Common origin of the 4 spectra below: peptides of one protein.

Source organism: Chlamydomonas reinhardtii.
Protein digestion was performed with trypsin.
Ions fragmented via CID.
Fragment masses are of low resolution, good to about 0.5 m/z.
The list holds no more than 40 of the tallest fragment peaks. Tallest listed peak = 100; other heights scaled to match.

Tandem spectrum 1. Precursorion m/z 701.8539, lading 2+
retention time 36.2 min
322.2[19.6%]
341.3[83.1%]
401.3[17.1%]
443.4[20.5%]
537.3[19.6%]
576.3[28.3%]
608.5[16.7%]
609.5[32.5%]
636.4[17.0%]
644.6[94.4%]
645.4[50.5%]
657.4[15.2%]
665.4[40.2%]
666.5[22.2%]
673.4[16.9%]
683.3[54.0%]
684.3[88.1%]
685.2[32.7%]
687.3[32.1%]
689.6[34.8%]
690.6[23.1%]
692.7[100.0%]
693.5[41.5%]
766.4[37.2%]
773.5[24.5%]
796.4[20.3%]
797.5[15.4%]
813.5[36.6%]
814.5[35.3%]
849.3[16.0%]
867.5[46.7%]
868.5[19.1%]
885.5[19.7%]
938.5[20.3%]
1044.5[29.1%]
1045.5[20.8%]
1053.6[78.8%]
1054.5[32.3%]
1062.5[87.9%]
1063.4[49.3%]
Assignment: WYDATTGAPVPPK
Match probability: 99%
Peak identities: 341.3 is y3, 537.3 is y5, 665.4 is y7, 766.4 is y8, 867.5 is y9, 938.5 is y10, 1053.6 is y11, 1062.5 is b10, 1044.5 is b10-H2O, 322.2 is a2, 692.7 is p-H2O^2, 666.5 is y7 M+1, 868.5 is y9 M+1, 1045.5 is b10-H2O M+1, 1054.5 is y11 M+1, 1063.4 is b10 M+1

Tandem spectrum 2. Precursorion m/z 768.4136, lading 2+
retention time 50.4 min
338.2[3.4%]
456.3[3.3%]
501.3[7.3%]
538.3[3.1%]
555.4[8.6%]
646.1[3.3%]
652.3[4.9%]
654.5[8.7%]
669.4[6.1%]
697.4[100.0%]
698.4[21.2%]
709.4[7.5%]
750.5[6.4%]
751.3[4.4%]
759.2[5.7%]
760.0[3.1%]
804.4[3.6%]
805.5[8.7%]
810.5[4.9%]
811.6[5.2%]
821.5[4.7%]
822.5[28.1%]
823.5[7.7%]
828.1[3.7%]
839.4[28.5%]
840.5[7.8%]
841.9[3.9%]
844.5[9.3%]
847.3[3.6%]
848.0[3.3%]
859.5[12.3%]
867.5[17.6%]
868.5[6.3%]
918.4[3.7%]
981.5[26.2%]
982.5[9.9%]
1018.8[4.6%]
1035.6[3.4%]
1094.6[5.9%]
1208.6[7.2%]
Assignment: VEVNLNGIPVYYR
Match probability: 99%
Peak identities: 338.2 is y2, 501.3 is y3, 697.4 is y5, 810.5 is y6, 867.5 is y7, 981.5 is y8, 1094.6 is y9, 1208.6 is y10, 654.5 is y11^2, 555.4 is b5, 669.4 is b6, 839.4 is b8, 1035.6 is b10, 538.3 is b5-NH3, 652.3 is b6-NH3, 709.4 is b7-NH3, 821.5 is b8-H2O, 822.5 is b8-NH3, 811.6 is a8, 698.4 is y5 M+1, 823.5 is b8-NH3 M+1, 840.5 is b8 M+1, 868.5 is y7 M+1, 982.5 is y8 M+1

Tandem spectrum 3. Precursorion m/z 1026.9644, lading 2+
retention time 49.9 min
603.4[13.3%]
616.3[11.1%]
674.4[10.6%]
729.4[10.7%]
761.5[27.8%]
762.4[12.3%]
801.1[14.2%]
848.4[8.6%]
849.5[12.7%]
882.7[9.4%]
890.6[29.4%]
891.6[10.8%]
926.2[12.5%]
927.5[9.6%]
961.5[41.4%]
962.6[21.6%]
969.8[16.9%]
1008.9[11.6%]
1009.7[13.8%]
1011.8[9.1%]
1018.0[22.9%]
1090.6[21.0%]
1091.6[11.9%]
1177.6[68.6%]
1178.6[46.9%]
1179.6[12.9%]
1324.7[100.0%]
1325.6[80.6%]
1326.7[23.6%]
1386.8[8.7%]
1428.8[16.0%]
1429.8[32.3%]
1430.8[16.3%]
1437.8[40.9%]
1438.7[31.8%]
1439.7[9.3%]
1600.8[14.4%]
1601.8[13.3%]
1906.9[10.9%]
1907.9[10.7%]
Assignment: DSSYYIFSEAESAGHYVK
Match probability: 99%
Peak identities: 603.4 is y5, 674.4 is y6, 761.5 is y7, 890.6 is y8, 961.5 is y9, 1090.6 is y10, 1177.6 is y11, 1324.7 is y12, 1437.8 is y13, 1600.8 is y14, 801.1 is y14^2, 882.7 is y15^2, 926.2 is y16^2, 969.8 is y17^2, 616.3 is b5, 729.4 is b6, 1906.9 is b17, 848.4 is a7, 1018.0 is p-H2O^2, 762.4 is y7 M+1, 891.6 is y8 M+1, 962.6 is y9 M+1, 1091.6 is y10 M+1, 1178.6 is y11 M+1, 1325.6 is y12 M+1, 1438.7 is y13 M+1, 1601.8 is y14 M+1, 1907.9 is b17 M+1

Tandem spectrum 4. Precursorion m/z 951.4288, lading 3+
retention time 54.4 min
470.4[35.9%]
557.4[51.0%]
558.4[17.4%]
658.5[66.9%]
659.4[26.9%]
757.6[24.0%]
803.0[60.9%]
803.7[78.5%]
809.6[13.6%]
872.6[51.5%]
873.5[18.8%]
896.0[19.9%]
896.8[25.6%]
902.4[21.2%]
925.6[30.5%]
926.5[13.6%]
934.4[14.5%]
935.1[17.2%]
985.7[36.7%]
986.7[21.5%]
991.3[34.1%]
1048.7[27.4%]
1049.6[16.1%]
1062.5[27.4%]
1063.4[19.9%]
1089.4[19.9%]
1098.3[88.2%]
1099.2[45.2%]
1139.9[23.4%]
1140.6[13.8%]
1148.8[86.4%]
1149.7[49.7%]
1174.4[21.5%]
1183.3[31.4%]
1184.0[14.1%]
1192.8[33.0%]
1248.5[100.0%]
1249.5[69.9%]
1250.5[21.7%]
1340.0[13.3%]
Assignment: HGSDFDGWC(+57.02)WPGQSSYLDVTSPVVR
Match probability: 99%
Peak identities: 470.4 is y4, 557.4 is y5, 658.5 is y6, 757.6 is y7, 872.6 is y8, 985.7 is y9, 803.0 is y15^2, 896.0 is y16^2, 902.4 is b8, 1062.5 is b9, 1248.5 is b10, 809.6 is b14^2, 934.4 is b16^2, 991.3 is b17^2, 1048.7 is b18^2, 1340.0 is b24^2, 925.6 is b16-H2O^2, 1183.3 is b21-H2O^2, 1148.8 is y10 or b20^2, 558.4 is y5 M+1, 659.4 is y6 M+1, 873.5 is y8 M+1, 986.7 is y9 M+1, 1063.4 is b9 M+1, 1249.5 is b10 M+1

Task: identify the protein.
Glucosidase II subunit alpha (CHLRE_03g190500v5, A0A2K3DYA8).

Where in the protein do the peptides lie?
DSSYYIFSEAESAGHYVK (415-432), HGSDFDGWCWPGQSSYLDVTSPVVR (435-459), WYDATTGAPVPPK (721-733), VEVNLNGIPVYYR (739-751).

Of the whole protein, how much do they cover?
Coverage by residue: 69 of 907 (8%).